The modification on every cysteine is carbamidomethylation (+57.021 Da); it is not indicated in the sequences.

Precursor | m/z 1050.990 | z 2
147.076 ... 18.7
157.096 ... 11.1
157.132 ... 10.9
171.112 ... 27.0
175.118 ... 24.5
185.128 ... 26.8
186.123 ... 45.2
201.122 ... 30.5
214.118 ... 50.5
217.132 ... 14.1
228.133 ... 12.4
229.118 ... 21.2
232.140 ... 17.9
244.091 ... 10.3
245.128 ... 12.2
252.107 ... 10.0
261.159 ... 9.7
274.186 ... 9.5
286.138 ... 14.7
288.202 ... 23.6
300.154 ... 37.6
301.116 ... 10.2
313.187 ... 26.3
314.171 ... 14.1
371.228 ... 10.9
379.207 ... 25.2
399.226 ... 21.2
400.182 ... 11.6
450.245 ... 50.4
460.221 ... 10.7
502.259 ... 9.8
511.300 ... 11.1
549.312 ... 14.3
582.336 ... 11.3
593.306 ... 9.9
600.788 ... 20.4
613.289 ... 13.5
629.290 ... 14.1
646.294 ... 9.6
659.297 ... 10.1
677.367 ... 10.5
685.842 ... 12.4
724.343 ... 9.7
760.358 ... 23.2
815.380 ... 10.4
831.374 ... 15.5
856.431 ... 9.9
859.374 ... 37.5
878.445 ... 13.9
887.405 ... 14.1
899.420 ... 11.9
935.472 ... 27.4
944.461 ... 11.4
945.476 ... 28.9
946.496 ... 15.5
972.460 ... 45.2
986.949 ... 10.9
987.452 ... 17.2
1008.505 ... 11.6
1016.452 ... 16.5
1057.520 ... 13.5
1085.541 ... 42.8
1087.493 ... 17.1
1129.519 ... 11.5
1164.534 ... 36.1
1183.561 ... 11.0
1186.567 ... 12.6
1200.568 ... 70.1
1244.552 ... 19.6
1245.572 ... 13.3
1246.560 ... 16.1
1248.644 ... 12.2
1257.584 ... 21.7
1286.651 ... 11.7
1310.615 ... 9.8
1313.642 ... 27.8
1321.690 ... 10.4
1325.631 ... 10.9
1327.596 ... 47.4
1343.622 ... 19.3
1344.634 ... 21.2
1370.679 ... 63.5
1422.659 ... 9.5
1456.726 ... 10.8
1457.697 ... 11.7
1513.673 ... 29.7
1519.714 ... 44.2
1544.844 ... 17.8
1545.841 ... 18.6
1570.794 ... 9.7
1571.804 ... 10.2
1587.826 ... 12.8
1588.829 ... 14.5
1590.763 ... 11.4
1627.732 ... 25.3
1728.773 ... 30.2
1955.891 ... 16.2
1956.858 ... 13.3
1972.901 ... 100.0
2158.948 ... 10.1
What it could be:
#1 QPFTNWYDNGSNQVAFGR	strong
Molecular formula: C94H129N27O29
Calculated monoisotopic mass: 2099.9450 Da
Matched intensity: 25%
Cleavages seen: 14 of 17
Neutral mass: 2099.965 Da
Stretches of unproven order: P2-F3, D8-N9, S11-N12
Fragment matches:
ion	m/z
y1	175.118
y2	232.140
y3	379.207
y4	450.245
y5	549.312
y6	677.367
y8	878.445
y9	935.472
y11	1164.534
y12	1327.596
y13	1513.673
y14	1627.732
y15	1728.773
y17	1972.901
y17 2+	986.949
internal-PFTN	460.221
internal-PFTNW	646.294
y17 2+ 13C	987.452

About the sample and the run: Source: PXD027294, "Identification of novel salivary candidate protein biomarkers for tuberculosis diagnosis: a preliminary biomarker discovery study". Sample organism: Homo sapiens. Protease: trypsin. Note that the data were acquired on Q Exactive with HCD fragmentation.